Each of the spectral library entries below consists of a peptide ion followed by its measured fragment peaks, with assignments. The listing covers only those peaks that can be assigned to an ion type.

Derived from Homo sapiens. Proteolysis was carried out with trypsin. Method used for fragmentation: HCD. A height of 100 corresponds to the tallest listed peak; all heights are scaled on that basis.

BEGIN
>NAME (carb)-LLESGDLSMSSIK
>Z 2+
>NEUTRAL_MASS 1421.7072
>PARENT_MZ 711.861
# MZ;rel. int.;ion
129.10;77;a1
130.09;8;y1-NH3
147.11;21;y1
157.10;100;b1
201.12;52;int LS
215.14;23;int LE-CO
243.13;36;int LE
260.09;9;int SGD
260.20;9;y2
270.18;65;b2
347.23;23;y3
399.22;18;b3
434.26;30;y4
525.27;14;b5-H2O
565.30;22;y5
652.33;44;y6
765.42;27;y7
880.44;10;y8
937.47;33;y9
1006.49;9;y10-H2O
1024.50;71;y10
1135.53;21;y11-H2O
1153.54;46;y11
1266.62;13;y12
END
Match confidence: 99%